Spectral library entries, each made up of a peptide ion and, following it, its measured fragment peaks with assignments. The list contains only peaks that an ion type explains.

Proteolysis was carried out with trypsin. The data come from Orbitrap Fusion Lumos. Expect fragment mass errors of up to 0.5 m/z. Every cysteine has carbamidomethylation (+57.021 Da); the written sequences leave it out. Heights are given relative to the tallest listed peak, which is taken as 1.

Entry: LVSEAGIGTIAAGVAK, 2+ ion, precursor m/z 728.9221
185.18; 0.22 "a2" / 213.23; 0.15 "b2" / 218.22; 0.04 "y2" / 282.24; 0.04 "b3-H2O" / 374.27; 0.09 "y4"
401.26; 0.07 "a4" / 411.30; 0.06 "b4-H2O" / 429.29; 0.04 "b4" / 445.34; 0.11 "y5" / 472.33; 0.04 "a5"
482.32; 0.07 "b5-H2O" / 500.37; 0.04 "b5" / 516.37; 0.17 "y6" / 529.31; 0.04 "a6" / 539.31; 0.08 "b6-H2O"
557.35; 0.08 "b6" / 629.45; 0.12 "y7" / 642.39; 0.04 "a7" / 652.52; 0.03 "b7-H2O" / 670.47; 0.04 "b7"
769.54; 0.06 "y9-H2O" / 787.52; 1.00 "y9" / 882.57; 0.03 "y10-H2O" / 900.64; 0.21 "y10" / 939.66; 0.04 "y11-H2O"
957.66; 0.87 "y11" / 1010.66; 0.04 "y12-H2O" / 1028.69; 0.53 "y12" / 1139.80; 0.03 "y13-H2O" / 1157.73; 0.21 "y13"
1226.76; 0.07 "y14-H2O" / 1244.77; 0.86 "y14" / 1343.81; 0.02 "y15"
Assignment confidence: very strong